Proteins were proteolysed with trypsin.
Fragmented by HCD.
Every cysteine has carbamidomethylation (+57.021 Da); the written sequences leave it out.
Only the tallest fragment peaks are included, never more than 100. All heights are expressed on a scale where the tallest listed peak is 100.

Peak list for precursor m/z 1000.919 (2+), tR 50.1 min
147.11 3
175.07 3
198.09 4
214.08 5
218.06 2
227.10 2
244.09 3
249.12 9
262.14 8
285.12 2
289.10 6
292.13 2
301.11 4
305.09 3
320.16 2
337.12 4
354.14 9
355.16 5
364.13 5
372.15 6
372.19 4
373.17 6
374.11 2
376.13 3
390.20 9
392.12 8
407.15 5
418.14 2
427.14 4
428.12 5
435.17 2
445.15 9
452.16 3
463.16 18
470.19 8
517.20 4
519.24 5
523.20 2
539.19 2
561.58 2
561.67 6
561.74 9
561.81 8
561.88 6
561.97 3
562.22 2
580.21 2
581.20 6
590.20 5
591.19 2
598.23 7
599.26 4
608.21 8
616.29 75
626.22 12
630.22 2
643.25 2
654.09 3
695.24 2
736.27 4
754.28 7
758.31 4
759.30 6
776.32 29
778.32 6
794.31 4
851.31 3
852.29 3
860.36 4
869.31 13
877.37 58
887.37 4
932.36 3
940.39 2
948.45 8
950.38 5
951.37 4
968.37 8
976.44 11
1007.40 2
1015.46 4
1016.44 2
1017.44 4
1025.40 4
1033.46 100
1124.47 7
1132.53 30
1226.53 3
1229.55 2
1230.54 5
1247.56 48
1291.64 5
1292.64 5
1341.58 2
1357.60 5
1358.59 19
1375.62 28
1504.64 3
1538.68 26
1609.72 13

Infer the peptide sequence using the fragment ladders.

The precursor m/z of 1000.919 at charge 2+ translates to a neutral mass of 1999.823 Da.

y series read C-terminus first; origin at water plus a proton (19.018):
y1 147.11: +128.09 = K
y2 262.14: +115.03 = D
y3 390.20: +128.06 = Q
y4 519.24: +129.04 = E
y5 616.29: +97.05 = P
y6 776.32: +160.03 = C(+57.02)
y7 877.37: +101.05 = T
y8 976.44: +99.07 = V
y9 1033.46: +57.02 = G
y10 1132.53: +99.07 = V
y11 1247.56: +115.03 = D
y12 1375.62: +128.06 = Q
y13 1538.68: +163.06 = Y
y14 1609.72: +71.04 = A
Gap from the last y ion to MH+: 391.11 = an unread stretch

b-ion ladder, read starting at the N-terminus, from a single proton (1.007):
b2 175.07: +174.06 = tentatively S + S
b4 392.12: +217.05 = a gap, perhaps C(+57.02) + G
b5 463.16: +71.04 = A
b6 626.22: +163.06 = Y
b7 754.28: +128.06 = Q
b8 869.31: +115.03 = D
b9 968.37: +99.06 = V
b10 1025.40: +57.03 = G
b11 1124.47: +99.07 = V

From these steps alone: [gap 174.06][gap 217.05]AYQDVGVTCPEQDK.

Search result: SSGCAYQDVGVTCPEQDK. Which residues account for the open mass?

SS accounts for the 174.06 gap (calc. 174.064).
GC[+57.0215] accounts for the 217.05 gap (calc. 217.052).
Its calculated mass is 1999.825 Da, and the precursor gives 1999.823.

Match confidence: 99%
Interpreted peaks:
* 1033.46 = y9
* 616.29 = y5
* 877.37 = y7
* 1247.56 = y11
* 1132.53 = y10
* 776.32 = y6
* 1375.62 = y12
* 1538.68 = y13
* 1358.59 = y12-NH3
* 463.16 = b5
* 869.31 = b8
* 1609.72 = y14
* 626.22 = b6
* 976.44 = y8
* 390.20 = y3
* 445.15 = b5-H2O
* 470.19 = internal PEQD
* 968.37 = b9
* 392.12 = b4
* 262.14 = y2
* 608.21 = b6-H2O
* 754.28 = b7
* 598.23 = a6
* 1124.47 = b11
* 289.10 = internal GCA
* 759.30 = y6-NH3
* 373.17 = y3-NH3
* 950.38 = b9-H2O
* 214.08 = b3-H2O
* 1357.60 = y12-H2O
* 364.13 = a4
* 407.15 = internal YQD
* 355.16 = internal PEQ
* 519.24 = y4
* 736.27 = b7-H2O
* 372.19 = y3-H2O
* 1025.40 = b10
* 599.26 = y5-NH3
* 1015.46 = y9-H2O
* 758.31 = y6-H2O
* 851.31 = b8-H2O
* 305.09 = internal SGC
* 244.09 = internal QD
* 452.16 = internal GCAY
* 147.11 = y1
* 175.07 = b2
* 376.13 = internal SGCA
* 940.39 = a9
* 227.10 = internal PE
* 292.13 = internal YQ
* 1007.40 = b10-H2O
* 374.11 = b4-H2O
* 218.06 = internal GC
* 523.20 = internal CAYQ
* 1016.44 = y9-NH3
* 1229.55 = y11-H2O
* 435.17 = a5